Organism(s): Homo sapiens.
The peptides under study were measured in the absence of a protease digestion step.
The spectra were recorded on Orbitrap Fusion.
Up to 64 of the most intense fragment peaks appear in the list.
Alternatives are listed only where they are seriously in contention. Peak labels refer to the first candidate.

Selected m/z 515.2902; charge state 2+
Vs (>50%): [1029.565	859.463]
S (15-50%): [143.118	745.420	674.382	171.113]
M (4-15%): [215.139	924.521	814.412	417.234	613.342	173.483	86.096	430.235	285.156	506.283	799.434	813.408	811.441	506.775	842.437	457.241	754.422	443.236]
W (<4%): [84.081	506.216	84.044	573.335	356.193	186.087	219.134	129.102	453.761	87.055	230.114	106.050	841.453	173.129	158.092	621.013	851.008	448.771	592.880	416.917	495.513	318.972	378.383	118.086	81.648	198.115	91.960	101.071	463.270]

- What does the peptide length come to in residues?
  Its length is 10 residues.

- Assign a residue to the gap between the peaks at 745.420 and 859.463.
  They sit 114.043 apart, and that matches asparagine (N) (residue mass 114.043).

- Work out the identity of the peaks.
  1029.565 (precursor), 859.463 (y8), 143.118 (a2), 745.420 (y7), 674.382 (y6), 171.113 (b2), 215.139 (int(TL)), 924.521 (b9), 417.234 (y4), 613.342 (b6), 86.096 (imm L/I), 430.235 (y8^2), 285.156 (b3), 506.283 (precursor-H2O^2), 811.441 (b8), 506.775 (precursor-NH3^2), 842.437 (y8-NH3), 457.241 (b5), 443.236 (int(NATR)), 573.335 (y5), 356.193 (b4), 186.087 (int(NA)), 219.134 (y2), 453.761 (b9-H2O^2), 87.055 (imm N), 106.050 (y1), 841.453 (y8-H2O), 158.092 (int(NA-CO))

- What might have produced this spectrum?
  1. AVNATRPTLS 0.99

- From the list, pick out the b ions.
  b2, b3, b4, b5, b6, b8 and b9.

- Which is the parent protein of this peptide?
  Tensin-1 (TNS1, Q9HBL0), residues 506 to 515.

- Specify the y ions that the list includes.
  y1, y2, y4, y5, y6, y7 and y8.